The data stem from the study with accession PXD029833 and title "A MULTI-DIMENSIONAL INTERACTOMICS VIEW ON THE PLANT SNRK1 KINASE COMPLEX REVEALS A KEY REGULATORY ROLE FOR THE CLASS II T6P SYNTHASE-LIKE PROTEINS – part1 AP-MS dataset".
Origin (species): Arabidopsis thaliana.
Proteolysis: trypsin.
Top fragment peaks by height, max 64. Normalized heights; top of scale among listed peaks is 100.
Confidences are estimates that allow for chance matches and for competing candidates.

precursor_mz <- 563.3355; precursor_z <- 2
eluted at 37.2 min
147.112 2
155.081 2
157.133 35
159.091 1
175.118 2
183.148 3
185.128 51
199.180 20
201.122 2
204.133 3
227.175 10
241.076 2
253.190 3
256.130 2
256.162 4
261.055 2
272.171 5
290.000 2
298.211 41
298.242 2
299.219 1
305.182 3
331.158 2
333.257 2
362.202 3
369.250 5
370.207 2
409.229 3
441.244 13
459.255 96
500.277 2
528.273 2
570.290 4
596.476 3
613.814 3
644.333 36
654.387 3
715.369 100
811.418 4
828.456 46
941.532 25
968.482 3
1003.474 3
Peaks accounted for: 147.112 is y1; 204.133 is y2; 305.182 is y3; 362.202 is y4; 459.255 is y5; 644.333 is y7; 715.369 is y8; 828.456 is y9; 941.532 is y10; 185.128 is b2; 298.211 is b3; 441.244 is y5-H2O; 570.290 is y6-NH3; 811.418 is y9-NH3; 157.133 is a2; 155.081 is int(PG); 199.180 is int(IL-CO); 227.175 is int(IL); 256.130 is int(PGT); 370.207 is int(IAGQ)
Ranked matches:
- AILIAGQPGTGK [0.99]
Molecular formula: C50H88N14O15; Theoretical neutral mass: 1124.6554 Da; Error: +1.0 ppm; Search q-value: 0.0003; Neutral mass: 1124.656 Da